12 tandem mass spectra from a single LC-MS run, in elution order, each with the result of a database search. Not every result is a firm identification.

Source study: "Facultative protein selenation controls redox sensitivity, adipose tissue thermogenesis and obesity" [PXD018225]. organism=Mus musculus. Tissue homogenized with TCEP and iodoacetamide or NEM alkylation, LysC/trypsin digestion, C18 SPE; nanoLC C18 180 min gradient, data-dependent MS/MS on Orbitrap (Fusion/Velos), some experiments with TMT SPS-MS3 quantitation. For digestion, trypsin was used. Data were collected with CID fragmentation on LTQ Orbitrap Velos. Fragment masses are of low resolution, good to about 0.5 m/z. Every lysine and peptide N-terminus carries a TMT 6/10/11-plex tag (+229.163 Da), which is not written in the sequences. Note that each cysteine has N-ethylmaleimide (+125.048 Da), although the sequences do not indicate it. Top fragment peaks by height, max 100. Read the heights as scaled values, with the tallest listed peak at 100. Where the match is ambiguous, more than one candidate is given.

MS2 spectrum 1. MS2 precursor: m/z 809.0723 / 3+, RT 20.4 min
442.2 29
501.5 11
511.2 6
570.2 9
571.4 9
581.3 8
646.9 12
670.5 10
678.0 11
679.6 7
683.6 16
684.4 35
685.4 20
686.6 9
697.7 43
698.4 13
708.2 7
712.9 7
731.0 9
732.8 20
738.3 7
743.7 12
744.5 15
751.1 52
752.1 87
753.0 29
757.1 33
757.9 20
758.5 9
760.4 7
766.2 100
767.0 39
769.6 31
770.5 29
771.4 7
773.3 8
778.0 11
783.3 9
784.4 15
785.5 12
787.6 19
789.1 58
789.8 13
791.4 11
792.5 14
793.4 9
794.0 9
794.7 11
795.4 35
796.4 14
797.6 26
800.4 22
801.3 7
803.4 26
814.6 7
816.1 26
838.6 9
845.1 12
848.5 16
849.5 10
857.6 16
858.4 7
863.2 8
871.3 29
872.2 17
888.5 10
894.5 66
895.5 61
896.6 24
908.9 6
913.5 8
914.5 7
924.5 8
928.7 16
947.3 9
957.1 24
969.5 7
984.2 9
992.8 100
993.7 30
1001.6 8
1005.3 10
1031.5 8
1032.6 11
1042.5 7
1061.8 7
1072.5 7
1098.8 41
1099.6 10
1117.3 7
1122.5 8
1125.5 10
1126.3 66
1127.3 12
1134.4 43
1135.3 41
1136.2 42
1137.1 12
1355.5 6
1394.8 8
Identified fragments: 442.2 (y4), 570.2 (y6), 678.0 (b11 2+), 738.3 (y8), 757.1 (y15 2+), 784.4 (b6), 795.4 (y9), 796.4 (y9 isotope), 816.1 (b13 2+), 871.3 (y17 2+), 913.5 (b7), 924.5 (y10), 928.7 (b16 2+), 957.1 (y19 2+ or b17 2+), 992.8 (b18 2+), 1098.8 (b9), 1099.6 (b9 isotope), 1117.3 (b21-H2O 2+), 1126.3 (b21 2+)
Putative peptide: GEPATVEQGQQFEGPAGAP(+15.99)GPR
Match probability: 0.70
Other possibilities: none of these - 0.30
Precursor neutral mass: 2424.195 Da

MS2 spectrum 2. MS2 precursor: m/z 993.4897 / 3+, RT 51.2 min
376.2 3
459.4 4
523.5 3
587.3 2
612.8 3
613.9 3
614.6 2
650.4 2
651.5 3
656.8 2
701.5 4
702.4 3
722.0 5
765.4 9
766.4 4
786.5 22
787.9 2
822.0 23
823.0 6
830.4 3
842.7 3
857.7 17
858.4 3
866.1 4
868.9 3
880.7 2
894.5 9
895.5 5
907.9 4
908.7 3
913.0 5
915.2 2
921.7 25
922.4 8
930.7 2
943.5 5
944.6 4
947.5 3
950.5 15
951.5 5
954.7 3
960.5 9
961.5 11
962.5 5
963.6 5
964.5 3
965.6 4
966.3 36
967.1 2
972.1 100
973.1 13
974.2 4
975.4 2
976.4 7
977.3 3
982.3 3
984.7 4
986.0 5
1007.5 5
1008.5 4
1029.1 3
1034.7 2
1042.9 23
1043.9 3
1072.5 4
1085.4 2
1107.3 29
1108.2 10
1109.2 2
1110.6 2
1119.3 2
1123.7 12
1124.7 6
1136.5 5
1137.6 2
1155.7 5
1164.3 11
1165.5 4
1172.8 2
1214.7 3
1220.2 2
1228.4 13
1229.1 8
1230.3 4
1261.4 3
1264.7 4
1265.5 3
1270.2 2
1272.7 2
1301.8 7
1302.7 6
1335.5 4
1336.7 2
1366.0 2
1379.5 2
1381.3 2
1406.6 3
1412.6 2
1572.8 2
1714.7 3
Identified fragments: 376.2 (y1), 651.5 (y3), 722.0 (b10 2+), 765.4 (y4), 766.4 (y4 isotope), 786.5 (b11 2+), 822.0 (b12 2+), 857.7 (b13 2+), 894.5 (y5), 895.5 (y5 isotope), 921.7 (b14 2+), 1007.5 (y6), 1042.9 (b16 2+), 1107.3 (b17 2+), 1136.5 (y7), 1137.6 (y7 isotope), 1164.3 (b18 2+), 1228.4 (b19 2+), 1264.7 (y8), 1265.5 (y8 isotope), 1335.5 (y9), 1336.7 (y9 isotope), 1406.6 (y10)
Putative peptide: CRPSLPSESMEAAQELENQM(+15.99)K picked at isotope +1
Match probability: 0.85
Other possibilities: none of these - 0.15
Theoretical neutral mass: 2976.4397 Da
Precursor neutral mass: 2977.447 Da (M+1 peak)

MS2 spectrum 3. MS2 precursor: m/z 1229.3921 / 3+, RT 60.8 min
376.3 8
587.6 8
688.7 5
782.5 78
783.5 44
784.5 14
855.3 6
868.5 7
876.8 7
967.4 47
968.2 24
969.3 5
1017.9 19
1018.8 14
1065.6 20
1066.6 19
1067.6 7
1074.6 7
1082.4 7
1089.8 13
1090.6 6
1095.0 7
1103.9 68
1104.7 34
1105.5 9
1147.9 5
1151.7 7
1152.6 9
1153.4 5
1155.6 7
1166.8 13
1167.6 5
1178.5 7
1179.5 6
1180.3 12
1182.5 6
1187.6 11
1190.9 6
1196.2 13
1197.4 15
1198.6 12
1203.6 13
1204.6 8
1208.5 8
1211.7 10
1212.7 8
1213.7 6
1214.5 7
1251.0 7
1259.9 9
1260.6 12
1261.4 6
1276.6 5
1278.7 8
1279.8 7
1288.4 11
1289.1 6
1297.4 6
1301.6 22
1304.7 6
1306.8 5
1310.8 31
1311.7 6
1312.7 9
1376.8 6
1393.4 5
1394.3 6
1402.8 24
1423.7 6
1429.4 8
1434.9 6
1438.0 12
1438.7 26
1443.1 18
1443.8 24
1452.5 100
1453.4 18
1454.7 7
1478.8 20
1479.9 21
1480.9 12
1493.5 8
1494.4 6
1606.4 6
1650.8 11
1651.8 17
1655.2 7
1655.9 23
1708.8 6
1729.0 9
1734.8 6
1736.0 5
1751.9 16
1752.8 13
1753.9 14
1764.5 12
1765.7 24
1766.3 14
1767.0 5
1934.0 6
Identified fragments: 376.3 (y1), 782.5 (y5), 783.5 (y5 isotope), 967.4 (y14 2+), 1017.9 (y15 2+), 1065.6 (y8), 1074.6 (b6), 1082.4 (y16 2+), 1095.0 (b14-H2O 2+), 1103.9 (b14 2+ or b25 3+), 1152.6 (b15 2+), 1155.6 (y17 2+), 1166.8 (y9), 1167.6 (y9 isotope), 1187.6 (b16-NH3 2+ or b16-H2O 2+), 1196.2 (b16 2+), 1203.6 (b7), 1204.6 (b7 isotope), 1260.6 (b17 2+), 1301.6 (b18-H2O 2+), 1304.7 (b8), 1310.8 (b18 2+), 1402.8 (b20 2+), 1452.5 (b21 2+), 1478.8 (y12), 1479.9 (y12 isotope), 1493.5 (y24 2+), 1606.4 (b24 2+), 1651.8 (b11), 1734.8 (b12-H2O), 1736.0 (b12-H2O isotope)
Putative peptide: KLSSAEETAFQ(+0.98)TPKPSQTPSVPPLVK picked at isotope +1
Match probability: 0.80
Other possibilities: KLSSAEETAFQTPKPSQ(+0.98)TPSVPPLVK picked at isotope +1 - 0.10
Precursor neutral mass: 3685.154 Da (M+1 peak)

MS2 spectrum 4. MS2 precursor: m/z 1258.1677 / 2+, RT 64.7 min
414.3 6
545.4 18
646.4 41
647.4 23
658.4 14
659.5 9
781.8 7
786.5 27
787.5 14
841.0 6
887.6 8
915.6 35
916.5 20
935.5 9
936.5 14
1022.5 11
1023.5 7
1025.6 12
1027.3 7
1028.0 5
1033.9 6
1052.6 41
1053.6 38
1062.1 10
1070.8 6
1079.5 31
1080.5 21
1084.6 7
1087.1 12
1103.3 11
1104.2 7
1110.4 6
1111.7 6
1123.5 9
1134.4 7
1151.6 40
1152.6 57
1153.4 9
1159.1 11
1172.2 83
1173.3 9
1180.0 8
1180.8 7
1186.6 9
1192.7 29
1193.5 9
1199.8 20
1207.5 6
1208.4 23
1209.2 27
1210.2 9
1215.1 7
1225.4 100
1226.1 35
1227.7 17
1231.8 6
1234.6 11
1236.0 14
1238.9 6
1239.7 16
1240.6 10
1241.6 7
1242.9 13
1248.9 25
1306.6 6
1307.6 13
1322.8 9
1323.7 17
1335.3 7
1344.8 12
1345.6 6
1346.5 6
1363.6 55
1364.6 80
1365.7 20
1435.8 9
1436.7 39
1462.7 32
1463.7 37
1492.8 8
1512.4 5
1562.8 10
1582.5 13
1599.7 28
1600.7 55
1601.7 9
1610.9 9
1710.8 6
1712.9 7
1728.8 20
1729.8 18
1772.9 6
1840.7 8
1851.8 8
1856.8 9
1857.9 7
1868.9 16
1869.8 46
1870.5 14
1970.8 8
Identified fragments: 414.3 (b2), 545.4 (b3), 646.4 (y6), 647.4 (y6 isotope), 658.4 (b4), 786.5 (b5), 787.5 (b5 isotope), 887.6 (a6), 915.6 (b6), 916.5 (b6 isotope), 935.5 (y9), 1022.5 (y10), 1023.5 (y10 isotope), 1052.6 (b7), 1079.5 (y11), 1080.5 (y11 isotope), 1151.6 (b8), 1192.7 (y12), 1193.5 (y12 isotope), 1248.9 (p-H2O 2+), 1306.6 (y13), 1322.8 (b10), 1363.6 (y14), 1435.8 (b11), 1462.7 (y15), 1492.8 (b12), 1562.8 (b13-NH3), 1599.7 (y16), 1710.8 (y17-H2O), 1728.8 (y17), 1729.8 (y17 isotope), 1851.8 (b16-NH3), 1856.8 (y18), 1857.9 (y18 isotope), 1868.9 (b16)
Putative peptide: LAMLQEHVGNLGSSSDLASTVR picked at isotope +1
Match probability: 0.90
Other possibilities: LAMLQEHVGN(+0.98)LGSSSDLASTVR - 0.10
The 1 Da shift has two readings: isotope or deamidation.
Theoretical neutral mass: 2513.3111 Da
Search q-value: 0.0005
Precursor neutral mass: 2514.321 Da (M+1 peak)

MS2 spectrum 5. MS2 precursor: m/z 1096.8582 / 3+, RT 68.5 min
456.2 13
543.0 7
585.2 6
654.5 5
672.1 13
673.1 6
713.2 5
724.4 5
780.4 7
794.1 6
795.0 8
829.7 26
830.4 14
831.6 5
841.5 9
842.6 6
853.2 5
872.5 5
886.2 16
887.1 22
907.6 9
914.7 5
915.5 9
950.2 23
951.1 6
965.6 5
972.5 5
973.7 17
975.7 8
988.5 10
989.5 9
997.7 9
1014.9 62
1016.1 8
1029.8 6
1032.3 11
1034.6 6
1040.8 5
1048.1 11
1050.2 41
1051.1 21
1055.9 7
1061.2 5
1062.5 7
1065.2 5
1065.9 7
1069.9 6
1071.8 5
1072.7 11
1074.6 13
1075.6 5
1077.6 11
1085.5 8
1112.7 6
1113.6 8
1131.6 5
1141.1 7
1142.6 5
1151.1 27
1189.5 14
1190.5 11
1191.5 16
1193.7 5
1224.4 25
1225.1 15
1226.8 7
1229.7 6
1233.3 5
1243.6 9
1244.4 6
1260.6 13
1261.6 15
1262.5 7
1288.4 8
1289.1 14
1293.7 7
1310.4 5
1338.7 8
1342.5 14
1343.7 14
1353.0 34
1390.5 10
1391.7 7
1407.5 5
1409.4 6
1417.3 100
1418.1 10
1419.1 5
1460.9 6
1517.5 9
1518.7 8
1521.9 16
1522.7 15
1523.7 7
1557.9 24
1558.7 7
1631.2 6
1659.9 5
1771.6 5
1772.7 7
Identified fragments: none made
Putative peptide: unassigned
Precursor neutral mass: 3287.553 Da

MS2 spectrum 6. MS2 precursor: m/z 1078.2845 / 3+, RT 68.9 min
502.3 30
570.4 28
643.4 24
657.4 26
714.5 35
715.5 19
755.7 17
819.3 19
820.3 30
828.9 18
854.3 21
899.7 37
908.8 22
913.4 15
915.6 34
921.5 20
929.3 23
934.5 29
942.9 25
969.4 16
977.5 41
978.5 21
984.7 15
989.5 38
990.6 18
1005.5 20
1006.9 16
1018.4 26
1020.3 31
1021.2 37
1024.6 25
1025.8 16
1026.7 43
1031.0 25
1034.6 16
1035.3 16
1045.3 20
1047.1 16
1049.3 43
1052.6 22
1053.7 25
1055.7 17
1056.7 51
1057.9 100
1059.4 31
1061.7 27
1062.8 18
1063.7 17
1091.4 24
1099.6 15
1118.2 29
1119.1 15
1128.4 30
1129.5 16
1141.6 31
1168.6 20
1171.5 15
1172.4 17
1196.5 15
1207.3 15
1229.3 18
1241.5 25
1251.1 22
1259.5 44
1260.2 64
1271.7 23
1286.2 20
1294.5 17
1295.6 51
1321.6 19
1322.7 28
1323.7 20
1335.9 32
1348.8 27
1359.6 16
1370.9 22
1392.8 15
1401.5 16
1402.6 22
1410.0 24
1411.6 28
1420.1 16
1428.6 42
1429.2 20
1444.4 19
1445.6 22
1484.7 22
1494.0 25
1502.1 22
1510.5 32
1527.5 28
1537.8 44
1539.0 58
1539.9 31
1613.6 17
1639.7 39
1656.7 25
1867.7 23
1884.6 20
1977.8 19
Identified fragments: 643.4 (b4), 714.5 (b5), 715.5 (b5 isotope), 820.3 (y5), 915.6 (b13 2+), 1020.3 (b15 2+), 1024.6 (y15 2+), 1091.4 (y8), 1118.2 (y17 2+), 1168.6 (b9-NH3), 1171.5 (b18 2+), 1259.5 (y19 2+), 1271.7 (b20 2+), 1295.6 (y20 2+), 1335.9 (b21 2+), 1359.6 (y21 2+), 1410.0 (y22 2+), 1428.6 (b23 2+), 1445.6 (y23 2+)
Putative peptide: LATQAPWSTTEKGPLTISAQ(+0.98)ESVK picked at isotope +1
Match probability: 0.25
Other possibilities: LATQAPWSTTEKGPLTISAQESVK picked at isotope +2 - 0.10; none of these - 0.65
The 1 Da shift has two readings: isotope or deamidation.
Precursor neutral mass: 3231.832 Da (M+1 peak)

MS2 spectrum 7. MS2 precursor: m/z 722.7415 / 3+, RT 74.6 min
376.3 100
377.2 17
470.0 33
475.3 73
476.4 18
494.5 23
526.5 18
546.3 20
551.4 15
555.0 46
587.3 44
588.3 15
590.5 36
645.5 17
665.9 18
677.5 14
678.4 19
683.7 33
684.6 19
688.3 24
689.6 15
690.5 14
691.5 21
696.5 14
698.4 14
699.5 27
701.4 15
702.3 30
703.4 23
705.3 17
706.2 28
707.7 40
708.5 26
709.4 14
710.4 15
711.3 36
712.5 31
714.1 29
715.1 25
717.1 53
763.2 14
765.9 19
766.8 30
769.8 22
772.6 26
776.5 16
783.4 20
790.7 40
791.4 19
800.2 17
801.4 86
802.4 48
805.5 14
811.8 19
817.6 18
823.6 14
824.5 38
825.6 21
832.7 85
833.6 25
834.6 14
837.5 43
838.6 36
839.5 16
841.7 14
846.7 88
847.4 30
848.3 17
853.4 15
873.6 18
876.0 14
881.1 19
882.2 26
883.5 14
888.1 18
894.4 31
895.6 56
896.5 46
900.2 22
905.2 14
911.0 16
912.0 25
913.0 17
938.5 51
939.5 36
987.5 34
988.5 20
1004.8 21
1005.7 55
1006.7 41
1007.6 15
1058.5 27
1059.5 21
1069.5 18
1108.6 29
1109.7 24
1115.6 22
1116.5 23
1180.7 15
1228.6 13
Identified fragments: 376.3 (y1), 377.2 (y1 isotope), 470.0 (y6 2+), 475.3 (y2), 476.4 (y2 isotope), 526.5 (y7 2+), 555.0 (y8 2+), 587.3 (b3), 588.3 (b3 isotope), 590.5 (y9 2+), 683.7 (y10 2+), 688.3 (b4), 714.1 (b11 2+), 717.1 (p-H2O 3+), 783.4 (b5-H2O), 790.7 (y12 2+), 801.4 (b5), 802.4 (b5 isotope), 837.5 (y5), 846.7 (b13 2+), 938.5 (y6), 939.5 (y6 isotope), 987.5 (b6), 988.5 (b6 isotope), 1058.5 (b7), 1059.5 (b7 isotope), 1108.6 (y8), 1109.7 (y8 isotope), 1115.6 (b8)
Putative peptide: LEDTLWAGLTD(-18.01)QHVK
Match probability: 0.75
Other possibilities: LEDTLWAGLT(-18.01)DQHVK - 0.10; none of these - 0.15
Same sequence; the site is what is uncertain.
Precursor neutral mass: 2165.203 Da

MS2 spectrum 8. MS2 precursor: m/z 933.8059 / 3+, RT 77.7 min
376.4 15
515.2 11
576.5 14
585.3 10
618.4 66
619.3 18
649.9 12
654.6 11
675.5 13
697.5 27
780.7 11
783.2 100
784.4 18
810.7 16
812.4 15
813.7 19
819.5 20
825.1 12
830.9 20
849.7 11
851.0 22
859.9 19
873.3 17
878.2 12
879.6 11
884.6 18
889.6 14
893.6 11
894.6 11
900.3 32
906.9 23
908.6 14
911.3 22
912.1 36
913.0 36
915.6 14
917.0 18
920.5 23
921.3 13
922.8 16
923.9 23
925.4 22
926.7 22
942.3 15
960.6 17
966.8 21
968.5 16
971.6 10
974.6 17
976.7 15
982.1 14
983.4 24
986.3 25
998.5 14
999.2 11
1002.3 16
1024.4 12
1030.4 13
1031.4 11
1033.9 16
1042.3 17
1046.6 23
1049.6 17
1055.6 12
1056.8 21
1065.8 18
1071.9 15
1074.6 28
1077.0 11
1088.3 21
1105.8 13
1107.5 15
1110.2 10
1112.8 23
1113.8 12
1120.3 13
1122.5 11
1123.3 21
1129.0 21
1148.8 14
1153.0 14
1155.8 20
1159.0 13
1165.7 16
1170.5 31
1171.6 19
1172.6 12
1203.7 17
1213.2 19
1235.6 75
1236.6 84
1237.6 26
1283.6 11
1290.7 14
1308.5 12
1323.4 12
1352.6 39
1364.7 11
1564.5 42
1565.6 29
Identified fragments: 376.4 (y1), 576.5 (y3), 618.4 (y9 2+), 654.6 (b10 2+), 675.5 (y4), 783.2 (b12 2+), 859.9 (b14 2+), 873.3 (b6), 917.0 (b15 2+), 920.5 (y14 2+), 998.5 (b16 2+), 1123.3 (b8), 1235.6 (y9), 1236.6 (b9), 1237.6 (b9 isotope), 1364.7 (y10), 1564.5 (b12), 1565.6 (b12 isotope)
Putative peptide: N(+0.98)GSCGVSYIAQEPGNYEVSIK
Match probability: 0.90
Theoretical neutral mass: 2798.3839 Da
Precursor error: +4.3 ppm
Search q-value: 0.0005
Precursor neutral mass: 2798.396 Da

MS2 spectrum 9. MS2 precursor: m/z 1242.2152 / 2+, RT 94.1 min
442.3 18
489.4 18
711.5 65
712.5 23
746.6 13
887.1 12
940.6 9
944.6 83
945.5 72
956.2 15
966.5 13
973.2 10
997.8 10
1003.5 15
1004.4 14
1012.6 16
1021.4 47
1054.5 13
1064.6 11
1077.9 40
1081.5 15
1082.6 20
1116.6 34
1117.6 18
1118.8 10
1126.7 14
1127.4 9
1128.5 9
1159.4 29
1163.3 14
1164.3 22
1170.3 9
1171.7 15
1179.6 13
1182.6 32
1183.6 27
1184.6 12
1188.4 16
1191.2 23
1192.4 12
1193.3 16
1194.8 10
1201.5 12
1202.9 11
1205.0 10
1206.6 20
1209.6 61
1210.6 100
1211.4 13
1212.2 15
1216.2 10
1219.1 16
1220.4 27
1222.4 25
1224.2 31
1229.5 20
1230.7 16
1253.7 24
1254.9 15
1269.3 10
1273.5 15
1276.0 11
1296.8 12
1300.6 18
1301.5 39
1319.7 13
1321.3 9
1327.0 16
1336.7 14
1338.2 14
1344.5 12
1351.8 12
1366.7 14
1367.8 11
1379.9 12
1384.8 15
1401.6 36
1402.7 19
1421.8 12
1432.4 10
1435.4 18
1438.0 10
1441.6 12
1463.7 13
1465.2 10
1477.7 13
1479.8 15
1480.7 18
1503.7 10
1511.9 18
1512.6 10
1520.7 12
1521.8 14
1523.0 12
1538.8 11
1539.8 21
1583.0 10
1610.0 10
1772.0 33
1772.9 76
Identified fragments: 442.3 (b2), 489.4 (y2), 711.5 (b5), 712.5 (b5 isotope), 746.6 (y4), 944.6 (y6), 1003.5 (b7), 1021.4 (y16 2+), 1077.9 (y17 2+), 1081.5 (y7), 1116.6 (b8), 1117.6 (b8 isotope), 1182.6 (y8), 1183.6 (y8 isotope), 1253.7 (y9), 1300.6 (b10), 1366.7 (y10), 1367.8 (y10 isotope), 1479.8 (y11), 1538.8 (b12), 1772.0 (y13)
Putative peptide: VLPGDYEILATHPTWALK picked at isotope +1
Match probability: 0.99
Theoretical neutral mass: 2481.4037 Da
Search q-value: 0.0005
Precursor neutral mass: 2482.416 Da (M+1 peak)

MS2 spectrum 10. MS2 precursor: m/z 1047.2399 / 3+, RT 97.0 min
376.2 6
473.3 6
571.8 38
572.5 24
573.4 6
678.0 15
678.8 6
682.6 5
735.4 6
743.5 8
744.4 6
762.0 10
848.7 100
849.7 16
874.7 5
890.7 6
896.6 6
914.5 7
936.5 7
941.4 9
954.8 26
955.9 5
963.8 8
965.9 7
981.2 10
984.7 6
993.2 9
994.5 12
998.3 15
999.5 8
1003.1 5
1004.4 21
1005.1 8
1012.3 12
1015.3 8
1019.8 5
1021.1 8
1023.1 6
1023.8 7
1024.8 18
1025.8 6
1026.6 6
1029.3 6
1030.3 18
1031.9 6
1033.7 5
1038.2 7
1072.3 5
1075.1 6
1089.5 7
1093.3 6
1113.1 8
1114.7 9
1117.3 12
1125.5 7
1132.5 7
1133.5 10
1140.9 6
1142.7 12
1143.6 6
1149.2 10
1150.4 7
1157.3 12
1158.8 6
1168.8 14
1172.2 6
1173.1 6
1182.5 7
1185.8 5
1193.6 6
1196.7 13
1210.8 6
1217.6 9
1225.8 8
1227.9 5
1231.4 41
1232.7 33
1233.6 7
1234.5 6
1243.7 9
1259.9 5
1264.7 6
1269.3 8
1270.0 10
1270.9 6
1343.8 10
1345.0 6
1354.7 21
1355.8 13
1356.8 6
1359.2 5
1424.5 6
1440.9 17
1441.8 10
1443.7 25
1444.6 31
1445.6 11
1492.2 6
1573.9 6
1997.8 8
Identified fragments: 376.2 (y1), 473.3 (y2), 571.8 (y6 2+), 678.0 (y8 2+), 743.5 (y9 2+), 762.0 (b12-H2O 2+), 848.7 (y11 2+), 914.5 (b6), 941.4 (b15 2+), 954.8 (y13 2+), 1004.4 (y14 2+), 1113.1 (y16 2+), 1132.5 (b8), 1142.7 (y6), 1143.6 (y6 isotope), 1231.4 (b9), 1270.0 (b19 2+), 1354.7 (y8), 1355.8 (y8 isotope), 1443.7 (b11)
Putative peptide: ANASICFAVPDPLMPDPSKQPK picked at isotope +1
Match probability: 0.98
Theoretical neutral mass: 3137.6862 Da
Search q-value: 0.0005
Precursor neutral mass: 3138.698 Da (M+1 peak)

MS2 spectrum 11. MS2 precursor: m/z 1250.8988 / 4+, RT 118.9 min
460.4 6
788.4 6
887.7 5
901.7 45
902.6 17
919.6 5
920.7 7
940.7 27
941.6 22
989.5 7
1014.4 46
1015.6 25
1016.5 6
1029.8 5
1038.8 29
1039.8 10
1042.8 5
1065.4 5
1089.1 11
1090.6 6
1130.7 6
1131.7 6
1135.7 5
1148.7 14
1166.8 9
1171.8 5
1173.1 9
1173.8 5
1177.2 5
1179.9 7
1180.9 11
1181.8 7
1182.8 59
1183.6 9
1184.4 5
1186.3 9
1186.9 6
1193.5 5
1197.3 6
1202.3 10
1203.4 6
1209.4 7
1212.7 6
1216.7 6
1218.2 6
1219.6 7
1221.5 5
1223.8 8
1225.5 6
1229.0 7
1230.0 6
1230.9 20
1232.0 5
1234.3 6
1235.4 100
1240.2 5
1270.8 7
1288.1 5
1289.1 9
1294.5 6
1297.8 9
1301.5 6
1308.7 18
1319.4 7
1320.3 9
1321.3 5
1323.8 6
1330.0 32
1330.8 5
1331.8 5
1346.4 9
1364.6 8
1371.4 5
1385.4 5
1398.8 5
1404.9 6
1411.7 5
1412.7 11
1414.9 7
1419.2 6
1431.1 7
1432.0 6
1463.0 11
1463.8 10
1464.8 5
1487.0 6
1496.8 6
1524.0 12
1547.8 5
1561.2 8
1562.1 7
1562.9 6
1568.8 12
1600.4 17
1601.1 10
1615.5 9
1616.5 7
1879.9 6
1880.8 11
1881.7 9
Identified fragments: 788.4 (b5), 901.7 (b12 2+), 919.6 (y4), 940.7 (y12 2+), 1014.4 (b7), 1015.6 (b7 isotope), 1038.8 (y14 2+), 1089.1 (y15 2+), 1186.3 (y24 3+), 1331.8 (b10), 1463.0 (b21 2+), 1487.0 (y21 2+), 1524.0 (y33 3+), 1561.2 (b23 2+), 1879.9 (y12)
Putative peptide: NSNENLLPGYLKPETMVM(+15.99)MWTPVPNTEMSWDKEGK picked at isotope +1
Match probability: 0.25
Other possibilities: N(+0.98)SNENLLPGYLKPETMVM(+15.99)MWTPVPNTEMSWDKEGK - 0.10; NSNEN(+0.98)LLPGYLKPETMVM(+15.99)MWTPVPNTEMSWDKEGK - 0.10; NSN(+0.98)ENLLPGYLKPETMVM(+15.99)MWTPVPNTEMSWDKEGK - 0.05; none of these - 0.50
Precursor neutral mass: 4999.566 Da (M+1 peak)

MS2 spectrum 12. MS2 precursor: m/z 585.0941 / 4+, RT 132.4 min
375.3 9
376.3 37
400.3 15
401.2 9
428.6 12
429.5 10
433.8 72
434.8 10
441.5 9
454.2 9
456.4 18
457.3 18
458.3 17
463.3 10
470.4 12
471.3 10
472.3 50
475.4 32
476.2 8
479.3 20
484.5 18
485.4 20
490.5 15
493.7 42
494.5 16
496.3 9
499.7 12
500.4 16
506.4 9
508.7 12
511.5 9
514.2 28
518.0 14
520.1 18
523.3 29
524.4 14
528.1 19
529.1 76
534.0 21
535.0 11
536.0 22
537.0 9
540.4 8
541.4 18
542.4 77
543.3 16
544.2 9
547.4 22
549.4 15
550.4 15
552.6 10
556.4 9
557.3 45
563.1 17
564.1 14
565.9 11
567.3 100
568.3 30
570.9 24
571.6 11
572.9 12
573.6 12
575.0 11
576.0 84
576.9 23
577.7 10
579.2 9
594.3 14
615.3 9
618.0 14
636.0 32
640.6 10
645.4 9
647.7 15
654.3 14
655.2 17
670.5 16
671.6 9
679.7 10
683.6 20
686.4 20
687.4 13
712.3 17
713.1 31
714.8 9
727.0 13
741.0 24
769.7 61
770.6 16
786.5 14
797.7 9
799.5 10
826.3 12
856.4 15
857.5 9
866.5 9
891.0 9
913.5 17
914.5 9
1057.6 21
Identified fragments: 376.3 (y1), 433.8 (y5 2+), 523.3 (y2), 636.0 (b10 2+), 686.4 (b4), 741.0 (y11 2+), 769.7 (y12 2+ or y4), 799.5 (b5), 826.3 (y13 2+), 856.4 (b6), 857.5 (b6 isotope), 866.5 (y5), 913.5 (b7), 914.5 (b7 isotope)
Putative peptide: IQSQIGGPFLSLPM(+15.99)VFK picked at isotope +1
Match probability: 0.90
Other possibilities: IQSQIGGPFLSLP(+15.99)MVFK picked at isotope +1 - 0.05
Same sequence; the site is what is uncertain.
Theoretical neutral mass: 2335.3380 Da
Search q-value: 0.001
Precursor neutral mass: 2336.347 Da (M+1 peak)